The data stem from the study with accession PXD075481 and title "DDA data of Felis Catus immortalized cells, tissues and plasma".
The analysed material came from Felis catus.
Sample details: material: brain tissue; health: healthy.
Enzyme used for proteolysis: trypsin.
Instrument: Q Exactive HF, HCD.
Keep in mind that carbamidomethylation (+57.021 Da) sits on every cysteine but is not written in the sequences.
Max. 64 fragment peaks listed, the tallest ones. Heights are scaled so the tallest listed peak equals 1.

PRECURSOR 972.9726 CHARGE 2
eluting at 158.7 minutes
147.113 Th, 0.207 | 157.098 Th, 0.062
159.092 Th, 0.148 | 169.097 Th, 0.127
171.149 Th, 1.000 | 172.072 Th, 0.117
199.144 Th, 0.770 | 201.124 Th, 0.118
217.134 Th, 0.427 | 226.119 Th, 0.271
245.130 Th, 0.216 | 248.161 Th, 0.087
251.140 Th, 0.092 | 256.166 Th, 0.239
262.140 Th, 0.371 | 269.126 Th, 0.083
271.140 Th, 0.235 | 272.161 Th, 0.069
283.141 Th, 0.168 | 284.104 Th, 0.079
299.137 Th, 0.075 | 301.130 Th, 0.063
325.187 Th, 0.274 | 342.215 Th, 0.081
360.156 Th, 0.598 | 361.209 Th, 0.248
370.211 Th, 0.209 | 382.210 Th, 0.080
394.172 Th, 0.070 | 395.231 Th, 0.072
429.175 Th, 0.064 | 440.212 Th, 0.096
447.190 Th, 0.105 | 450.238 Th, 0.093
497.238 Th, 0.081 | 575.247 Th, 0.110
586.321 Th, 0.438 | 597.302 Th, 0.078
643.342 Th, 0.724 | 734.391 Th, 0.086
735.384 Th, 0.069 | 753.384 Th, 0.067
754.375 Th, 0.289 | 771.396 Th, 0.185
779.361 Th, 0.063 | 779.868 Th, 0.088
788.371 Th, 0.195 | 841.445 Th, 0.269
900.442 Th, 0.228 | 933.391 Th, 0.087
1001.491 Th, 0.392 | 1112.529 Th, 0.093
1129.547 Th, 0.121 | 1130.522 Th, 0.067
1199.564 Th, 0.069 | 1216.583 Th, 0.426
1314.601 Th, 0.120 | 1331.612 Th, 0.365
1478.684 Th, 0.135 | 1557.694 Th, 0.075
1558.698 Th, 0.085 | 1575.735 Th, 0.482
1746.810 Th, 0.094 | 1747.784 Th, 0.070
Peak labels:
mz,ion
171.149,a2
199.144,b2
643.342,y6
360.156,internal PFD
1575.735,y14
586.321,y5
217.134,internal PF-CO
1216.583,y11
1001.491,y9
262.140,y2
1331.612,y12
754.375,y7-NH3
325.187,internal PQV
226.119,internal PQ
361.209,y3
256.166,b3
271.140,internal VGN
900.442,y8
245.130,internal PF
370.211,b4
147.113,y1
788.371,y14++
771.396,y7
283.141,internal QGP
1478.684,y13
1129.547,y10
172.072,internal GN
575.247,internal PFDSQ
447.190,internal PFDS
440.212,internal PQVD
1746.810,y16
1112.529,y10-NH3
450.238,b5-NH3
779.868,y14-H2O++ isotope
1558.698,y14-NH3
269.126,internal GNP
342.215,a4
382.210,internal GPQV
597.302,b6-NH3
1199.564,y11-NH3
753.384,y7-H2O
779.361,y14-H2O++
157.098,internal VG
Top hit: VVGNPFDSQTEQGPQVDK
Confidence: 99%
Modifications: none
Molecular formula: C83H129N23O31
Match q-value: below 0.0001
Species: Felis catus
Order not fixed by the main ion series: P14-Q15